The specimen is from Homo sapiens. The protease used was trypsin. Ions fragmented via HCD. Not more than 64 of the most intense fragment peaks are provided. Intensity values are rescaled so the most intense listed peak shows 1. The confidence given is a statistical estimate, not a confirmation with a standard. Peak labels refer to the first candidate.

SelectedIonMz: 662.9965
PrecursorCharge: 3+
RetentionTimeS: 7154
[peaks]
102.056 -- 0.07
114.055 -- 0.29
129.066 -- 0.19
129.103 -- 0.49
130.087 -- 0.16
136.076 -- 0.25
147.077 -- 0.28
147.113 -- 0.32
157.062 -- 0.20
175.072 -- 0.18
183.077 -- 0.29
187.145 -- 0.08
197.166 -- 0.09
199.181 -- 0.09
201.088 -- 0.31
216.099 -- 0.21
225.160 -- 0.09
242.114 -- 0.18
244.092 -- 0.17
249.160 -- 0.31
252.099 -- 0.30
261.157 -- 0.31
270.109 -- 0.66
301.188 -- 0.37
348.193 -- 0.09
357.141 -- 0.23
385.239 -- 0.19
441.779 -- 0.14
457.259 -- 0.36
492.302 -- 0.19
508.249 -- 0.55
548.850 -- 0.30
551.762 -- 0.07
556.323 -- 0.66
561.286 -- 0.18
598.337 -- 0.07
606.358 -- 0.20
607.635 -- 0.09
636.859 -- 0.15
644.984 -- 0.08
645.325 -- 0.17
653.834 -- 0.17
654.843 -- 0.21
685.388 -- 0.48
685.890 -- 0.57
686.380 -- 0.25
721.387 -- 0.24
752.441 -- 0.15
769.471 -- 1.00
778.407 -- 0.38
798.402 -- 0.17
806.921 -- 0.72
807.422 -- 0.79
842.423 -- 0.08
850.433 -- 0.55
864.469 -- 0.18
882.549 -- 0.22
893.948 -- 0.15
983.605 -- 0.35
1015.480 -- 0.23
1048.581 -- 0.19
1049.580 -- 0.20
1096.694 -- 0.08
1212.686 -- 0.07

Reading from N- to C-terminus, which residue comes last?
Lysine (K)

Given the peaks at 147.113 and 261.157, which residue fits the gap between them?
Taking the difference yields 114.044, in agreement with asparagine (N), residue mass 114.043.

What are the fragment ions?
114.055 = b1, 129.103 = y1-H2O, 130.087 = y1-NH3, 147.077 = internal SS-CO, 147.113 = y1, 157.062 = internal SS-H2O, 175.072 = internal SS, 183.077 = b2-H2O, 201.088 = b2, 261.157 = y2, 270.109 = b3-H2O, 357.141 = b4-H2O, 385.239 = y7++, 441.779 = y8++, 492.302 = y9++, 548.850 = y10++, 606.358 = y11++, 721.387 = y13++, 752.441 = y7-NH3, 769.471 = y7, 778.407 = y14++, 798.402 = y15-NH3++, 806.921 = y15++, 807.422 = y15++ isotope, 850.433 = y16++, 882.549 = y8, 893.948 = y17++, 983.605 = y9, 1096.694 = y10

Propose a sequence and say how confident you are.
[+42.0106]-ASSSGNDDDLTIPRAAINK
How sure: 0.99

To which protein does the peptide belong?
Protein Dr1 (DR1, Q01658), residues 2 to 20.